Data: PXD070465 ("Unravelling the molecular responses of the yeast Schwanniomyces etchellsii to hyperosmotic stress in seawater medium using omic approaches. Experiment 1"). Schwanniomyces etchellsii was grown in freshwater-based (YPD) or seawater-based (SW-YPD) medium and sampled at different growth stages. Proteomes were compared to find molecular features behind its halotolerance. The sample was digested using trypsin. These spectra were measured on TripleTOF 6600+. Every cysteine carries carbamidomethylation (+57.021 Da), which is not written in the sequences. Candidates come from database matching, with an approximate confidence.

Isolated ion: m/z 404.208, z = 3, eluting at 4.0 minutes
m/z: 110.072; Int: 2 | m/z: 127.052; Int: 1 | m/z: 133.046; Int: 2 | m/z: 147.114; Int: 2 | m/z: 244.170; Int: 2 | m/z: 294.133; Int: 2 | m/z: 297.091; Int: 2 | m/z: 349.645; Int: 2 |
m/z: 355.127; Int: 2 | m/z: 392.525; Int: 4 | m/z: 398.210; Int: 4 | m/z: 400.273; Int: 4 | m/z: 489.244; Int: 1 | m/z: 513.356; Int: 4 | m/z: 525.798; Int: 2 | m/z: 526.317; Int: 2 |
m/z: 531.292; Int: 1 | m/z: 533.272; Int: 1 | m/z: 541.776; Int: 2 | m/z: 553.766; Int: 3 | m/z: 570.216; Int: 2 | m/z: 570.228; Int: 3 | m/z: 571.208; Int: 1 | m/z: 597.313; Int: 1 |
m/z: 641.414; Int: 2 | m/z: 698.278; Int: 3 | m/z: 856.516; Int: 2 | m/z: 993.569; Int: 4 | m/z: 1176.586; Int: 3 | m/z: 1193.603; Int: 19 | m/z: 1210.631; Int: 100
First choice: CGHTNQLRPK (prob. 99%)
PTMs: only the fixed ones
Elemental formula: C49H83N19O15S
Theoretical neutral mass: 1209.6037 Da
Matched intensity: 75%
Bond coverage: 8 of 9
Measured neutral mass: 1209.602 Da
Ion assignments: 147.11 y1 +K; 244.17 y2 +P; 400.27 y3 +R; 513.36 y4 +L; 641.41 y5 +Q; 856.52 y7 +TN; 993.57 y8 +H; 525.80 y9^2 +G; 355.13 b3 +CGH; 570.22 b5 +TN; 698.28 b6 +Q; 349.65 b6^2; 133.05 a1; 398.21 prec-18^3; 1210.63 prec; 110.07 imm H